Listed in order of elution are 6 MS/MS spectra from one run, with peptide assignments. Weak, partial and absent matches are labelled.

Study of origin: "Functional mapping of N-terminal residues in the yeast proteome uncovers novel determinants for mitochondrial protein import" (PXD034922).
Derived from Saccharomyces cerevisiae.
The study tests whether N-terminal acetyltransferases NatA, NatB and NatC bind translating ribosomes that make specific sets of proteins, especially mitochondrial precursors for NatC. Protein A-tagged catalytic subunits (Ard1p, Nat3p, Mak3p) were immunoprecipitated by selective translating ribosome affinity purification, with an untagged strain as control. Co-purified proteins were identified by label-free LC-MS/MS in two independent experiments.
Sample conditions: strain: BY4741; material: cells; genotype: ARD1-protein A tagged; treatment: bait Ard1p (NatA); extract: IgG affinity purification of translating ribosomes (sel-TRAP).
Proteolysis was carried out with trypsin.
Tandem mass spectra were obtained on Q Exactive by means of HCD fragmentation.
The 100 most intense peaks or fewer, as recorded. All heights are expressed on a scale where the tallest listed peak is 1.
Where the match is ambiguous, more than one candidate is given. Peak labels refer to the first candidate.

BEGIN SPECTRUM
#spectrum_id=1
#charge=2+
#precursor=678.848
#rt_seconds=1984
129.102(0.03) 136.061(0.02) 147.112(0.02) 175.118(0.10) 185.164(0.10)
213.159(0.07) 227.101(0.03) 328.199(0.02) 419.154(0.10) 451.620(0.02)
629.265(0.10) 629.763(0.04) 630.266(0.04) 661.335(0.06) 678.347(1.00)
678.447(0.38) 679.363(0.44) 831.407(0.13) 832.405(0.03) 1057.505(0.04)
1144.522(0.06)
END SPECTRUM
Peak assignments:
| m/z | ion |
|---|---|
| 147.112 | y1 |
| 831.407 | y7 |
| 1057.505 | y9 |
| 213.159 | b2 |
| 129.102 | y1-H2O |
| 185.164 | a2 |
| 227.101 | PE internal |
| 832.405 | y7 isotope |
First choice: IVSPEPSEEELK
Assignment confidence: 0.90
Other contenders: none close
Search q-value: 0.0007
Protein's organism: Saccharomyces cerevisiae

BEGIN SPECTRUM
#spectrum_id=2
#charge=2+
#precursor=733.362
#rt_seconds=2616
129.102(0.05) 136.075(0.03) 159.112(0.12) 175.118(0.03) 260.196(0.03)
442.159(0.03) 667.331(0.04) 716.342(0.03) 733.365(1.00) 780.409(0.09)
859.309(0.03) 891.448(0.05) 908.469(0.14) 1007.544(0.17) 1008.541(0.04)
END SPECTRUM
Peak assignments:
| m/z | ion |
|---|---|
| 260.196 | y2 |
| 667.331 | y5 |
| 780.409 | y6 |
| 908.469 | y7 |
| 1007.544 | y8 |
| 129.102 | y1-H2O |
| 891.448 | y7-NH3 |
| 442.159 | b5-NH3 |
| 733.365 | p++ |
| 136.075 | imm Y |
| 1008.541 | y8 isotope |
First choice: AGSNEVQLDYELK
Assignment confidence: 0.90
Other contenders: none close
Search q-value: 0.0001
Protein's organism: Saccharomyces cerevisiae

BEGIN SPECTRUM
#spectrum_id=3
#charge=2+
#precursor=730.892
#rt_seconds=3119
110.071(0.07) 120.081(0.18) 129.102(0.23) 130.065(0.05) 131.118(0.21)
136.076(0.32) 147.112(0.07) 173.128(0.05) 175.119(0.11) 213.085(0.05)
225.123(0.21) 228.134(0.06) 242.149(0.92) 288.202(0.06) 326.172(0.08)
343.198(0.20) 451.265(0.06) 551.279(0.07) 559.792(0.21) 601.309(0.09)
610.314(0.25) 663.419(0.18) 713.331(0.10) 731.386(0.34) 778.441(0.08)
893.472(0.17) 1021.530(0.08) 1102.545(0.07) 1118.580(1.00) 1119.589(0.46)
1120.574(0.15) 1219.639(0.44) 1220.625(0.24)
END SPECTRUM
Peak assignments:
| m/z | ion |
|---|---|
| 175.119 | y1 |
| 288.202 | y2 |
| 451.265 | y3 |
| 663.419 | y5 |
| 778.441 | y6 |
| 893.472 | y7 |
| 1021.530 | y8 |
| 1118.580 | y9 |
| 559.792 | y9++ |
| 1219.639 | y10 |
| 610.314 | y10++ |
| 242.149 | b2 |
| 343.198 | b3 |
| 601.309 | y10-H2O++ |
| 225.123 | b2-NH3 |
| 326.172 | b3-NH3 |
| 551.279 | b5-NH3 |
| 136.076 | imm Y |
| 1119.589 | y9 isotope |
First choice: LQTPQDDVLYLR
Assignment confidence: 0.99
Other contenders: none close
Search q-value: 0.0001
Protein's organism: Saccharomyces cerevisiae

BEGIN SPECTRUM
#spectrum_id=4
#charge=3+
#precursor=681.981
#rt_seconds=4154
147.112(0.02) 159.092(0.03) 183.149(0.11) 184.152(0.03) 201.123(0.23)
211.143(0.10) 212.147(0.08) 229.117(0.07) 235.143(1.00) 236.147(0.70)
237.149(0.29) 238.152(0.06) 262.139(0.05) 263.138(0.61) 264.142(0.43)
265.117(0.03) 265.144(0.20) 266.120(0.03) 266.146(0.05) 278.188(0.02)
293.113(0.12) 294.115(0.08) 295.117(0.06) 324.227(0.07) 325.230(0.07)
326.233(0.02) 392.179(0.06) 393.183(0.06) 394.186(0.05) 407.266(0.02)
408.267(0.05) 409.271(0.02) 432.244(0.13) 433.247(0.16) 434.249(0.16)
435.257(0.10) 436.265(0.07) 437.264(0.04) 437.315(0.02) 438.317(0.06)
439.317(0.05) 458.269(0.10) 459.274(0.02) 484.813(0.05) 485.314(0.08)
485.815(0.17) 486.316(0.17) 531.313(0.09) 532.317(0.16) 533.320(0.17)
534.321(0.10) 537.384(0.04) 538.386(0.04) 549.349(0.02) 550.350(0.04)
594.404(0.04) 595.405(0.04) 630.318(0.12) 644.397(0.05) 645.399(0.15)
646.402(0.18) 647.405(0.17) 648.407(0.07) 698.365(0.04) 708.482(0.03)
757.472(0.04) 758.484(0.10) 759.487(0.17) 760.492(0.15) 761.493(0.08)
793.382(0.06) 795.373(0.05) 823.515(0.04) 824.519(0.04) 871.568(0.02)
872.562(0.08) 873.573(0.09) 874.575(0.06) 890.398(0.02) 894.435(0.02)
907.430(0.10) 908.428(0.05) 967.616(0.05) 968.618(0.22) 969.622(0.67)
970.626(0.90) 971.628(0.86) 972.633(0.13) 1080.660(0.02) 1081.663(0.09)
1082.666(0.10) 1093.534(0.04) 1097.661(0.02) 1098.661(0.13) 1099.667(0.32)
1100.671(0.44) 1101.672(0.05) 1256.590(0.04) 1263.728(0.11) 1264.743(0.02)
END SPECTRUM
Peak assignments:
| m/z | ion |
|---|---|
| 458.269 | y4 |
| 630.318 | y6 |
| 793.382 | y7 |
| 907.430 | y8 |
| 1093.534 | y10 |
| 1256.590 | y11 |
| 229.117 | b2 |
| 890.398 | y8-NH3 |
| 201.123 | a2 |
| 459.274 | y4 isotope |
| 908.428 | y8 isotope |
First choice: DIEDMALYSVNYGDSPVR
Assignment confidence: 0.90
Other contenders: none close
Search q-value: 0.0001
Protein's organism: Saccharomyces cerevisiae

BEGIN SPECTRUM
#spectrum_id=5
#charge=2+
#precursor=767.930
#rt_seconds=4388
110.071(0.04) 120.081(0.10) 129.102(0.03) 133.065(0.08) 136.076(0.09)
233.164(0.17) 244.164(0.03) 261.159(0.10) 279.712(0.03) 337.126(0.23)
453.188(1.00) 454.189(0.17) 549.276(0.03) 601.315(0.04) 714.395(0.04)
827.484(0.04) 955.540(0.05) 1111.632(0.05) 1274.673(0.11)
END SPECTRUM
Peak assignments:
| m/z | ion |
|---|---|
| 244.164 | y2 |
| 601.315 | y5 |
| 714.395 | y6 |
| 827.484 | y7 |
| 955.540 | y8 |
| 1111.632 | y10 |
| 261.159 | b2 |
| 129.102 | y1-H2O |
| 1274.673 | b11-NH3 |
| 233.164 | a2 |
| 120.081 | imm F |
| 136.076 | imm Y |
First choice: LFYGVQLLLDEPK
Assignment confidence: 0.99
Other contenders: none close
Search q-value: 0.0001
Protein's organism: Saccharomyces cerevisiae

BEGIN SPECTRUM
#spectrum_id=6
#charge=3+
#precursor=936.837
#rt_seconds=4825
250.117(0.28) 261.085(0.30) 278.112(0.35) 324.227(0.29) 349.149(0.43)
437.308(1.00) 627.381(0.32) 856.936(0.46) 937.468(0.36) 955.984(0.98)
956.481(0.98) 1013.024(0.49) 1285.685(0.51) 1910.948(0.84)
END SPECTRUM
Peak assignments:
| m/z | ion |
|---|---|
| 1285.685 | y10 |
| 856.936 | y14++ |
| 1910.948 | y16 |
| 955.984 | y16++ |
| 278.112 | b2 |
| 349.149 | b3 |
| 261.085 | b2-NH3 |
| 250.117 | a2 |
| 324.227 | PIL internal |
| 437.308 | PILL internal |
| 956.481 | y16++ isotope |
First choice: NYAPILLLPTPTNDPIKDAFYLYR
Assignment confidence: 0.60
Other contenders: none close